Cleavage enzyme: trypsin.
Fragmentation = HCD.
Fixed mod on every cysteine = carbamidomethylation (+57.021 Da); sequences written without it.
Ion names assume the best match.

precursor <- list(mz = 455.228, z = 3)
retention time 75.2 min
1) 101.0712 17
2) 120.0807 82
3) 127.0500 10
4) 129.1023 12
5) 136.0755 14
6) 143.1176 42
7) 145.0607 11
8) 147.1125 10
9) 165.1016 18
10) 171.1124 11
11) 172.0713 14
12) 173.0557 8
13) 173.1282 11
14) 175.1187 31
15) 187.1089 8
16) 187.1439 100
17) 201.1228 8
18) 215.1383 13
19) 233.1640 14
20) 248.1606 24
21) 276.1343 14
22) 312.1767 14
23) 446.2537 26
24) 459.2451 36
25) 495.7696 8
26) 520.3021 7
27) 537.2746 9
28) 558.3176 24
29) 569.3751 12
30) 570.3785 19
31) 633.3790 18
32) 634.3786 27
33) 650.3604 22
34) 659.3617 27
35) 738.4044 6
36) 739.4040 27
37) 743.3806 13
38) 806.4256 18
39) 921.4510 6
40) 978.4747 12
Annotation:
ion	m/z
y(1)	175.1187
y(2)	312.1767
y(3)	459.2451
y(4)	558.3176
y(5)	659.3617
y(6)	806.4256
y(7)	921.4510
y(8)	978.4747
b(2)	215.1383
a(2)	187.1439
internal LG-28	143.1176
internal GD-28	145.0607
internal LG	171.1124
internal GN	172.0713
internal GD	173.0557
internal TV-28	173.1282
internal TV	201.1228
imm F	120.0807
Leading candidate: TLGNGDFTVFHR - near certain, 99%
Elemental formula: C61H90N18O18 | Monoisotopic mass: 1362.6680 Da | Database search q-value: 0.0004 | Measured neutral mass: 1362.662 Da | Termini: one end was not made by the enzyme | Order not fixed by the main ion series: T1-L2, G3-N4